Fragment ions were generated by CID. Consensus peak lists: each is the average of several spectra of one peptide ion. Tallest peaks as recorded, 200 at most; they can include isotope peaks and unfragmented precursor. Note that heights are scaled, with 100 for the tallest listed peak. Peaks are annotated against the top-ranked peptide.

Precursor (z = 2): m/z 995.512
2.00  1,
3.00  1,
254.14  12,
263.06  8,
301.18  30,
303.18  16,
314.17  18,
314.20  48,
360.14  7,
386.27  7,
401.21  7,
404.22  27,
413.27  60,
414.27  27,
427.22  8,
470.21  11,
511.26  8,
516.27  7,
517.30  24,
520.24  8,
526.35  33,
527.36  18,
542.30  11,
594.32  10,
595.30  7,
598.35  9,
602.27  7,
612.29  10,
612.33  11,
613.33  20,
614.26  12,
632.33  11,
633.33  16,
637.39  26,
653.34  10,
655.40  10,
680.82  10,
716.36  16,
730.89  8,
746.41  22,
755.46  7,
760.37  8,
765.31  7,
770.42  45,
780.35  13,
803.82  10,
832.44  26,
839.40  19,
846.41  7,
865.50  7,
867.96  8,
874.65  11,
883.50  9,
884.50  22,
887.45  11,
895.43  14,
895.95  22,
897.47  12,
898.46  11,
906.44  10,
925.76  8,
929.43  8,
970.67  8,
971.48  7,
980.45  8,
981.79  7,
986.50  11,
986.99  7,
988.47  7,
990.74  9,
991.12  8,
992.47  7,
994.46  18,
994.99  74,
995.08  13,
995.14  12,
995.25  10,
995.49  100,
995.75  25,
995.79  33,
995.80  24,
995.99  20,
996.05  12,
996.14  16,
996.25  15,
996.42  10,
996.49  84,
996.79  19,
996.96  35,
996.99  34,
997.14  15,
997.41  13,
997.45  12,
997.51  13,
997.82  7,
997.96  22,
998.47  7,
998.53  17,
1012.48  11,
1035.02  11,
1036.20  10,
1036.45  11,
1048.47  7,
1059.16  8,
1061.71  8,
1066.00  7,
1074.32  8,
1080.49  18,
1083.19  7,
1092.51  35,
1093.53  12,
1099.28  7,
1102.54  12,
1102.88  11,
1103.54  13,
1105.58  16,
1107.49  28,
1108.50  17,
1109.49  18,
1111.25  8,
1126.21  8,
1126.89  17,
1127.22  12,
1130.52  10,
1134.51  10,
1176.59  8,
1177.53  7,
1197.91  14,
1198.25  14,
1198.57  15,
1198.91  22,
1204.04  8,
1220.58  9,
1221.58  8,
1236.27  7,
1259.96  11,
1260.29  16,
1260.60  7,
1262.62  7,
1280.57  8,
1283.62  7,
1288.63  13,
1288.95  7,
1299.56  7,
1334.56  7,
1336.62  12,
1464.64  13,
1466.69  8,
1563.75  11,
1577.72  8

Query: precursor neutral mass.
The m/z less the proton mass (1.00728), all multiplied by 2, is 1989.009 Da.

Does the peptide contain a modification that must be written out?
Yes, this peptide carries carbamidomethylation on C10.

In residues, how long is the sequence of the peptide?
Residue count: 18.

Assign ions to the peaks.
y3 (303.18), b3 (314.20), y4 (404.22), b4 (413.27), b4 M+1 (414.27), y5 (517.30), b5 (526.35), b5 M+1 (527.36), y11-NH3²⁺ (602.27), y6 (632.33), b6-H2O (637.39), b6 (655.40), b7 (770.42), y14-H2O²⁺ (780.35), y8 (832.44), b8-H2O (865.50), b8 (883.50), y16²⁺ (895.43), y16²⁺ M+1 (895.95), prec-H2O²⁺ (986.50), prec-H2O²⁺ M+1 (986.99), y9 (992.47), prec²⁺ (995.49), b9 (998.53), y10 (1107.49), y10 M+1 (1108.50), y10 M+2 (1109.49), y11 (1220.58), y11 M+1 (1221.58), y13 (1464.64), y14 (1577.72)

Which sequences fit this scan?
SIIVIEDIDC(cam)SLDLTGAR (near certain)

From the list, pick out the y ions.
y3, y4, y5, y6, y8, y9, y10, y11, y13, y14 and y16.

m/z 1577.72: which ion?
m/z 1577.72 = y14; the last 14 residues (IEDIDCSLDLTGAR), charge 1+.

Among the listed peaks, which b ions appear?
b3, b4, b5, b6, b7, b8 and b9.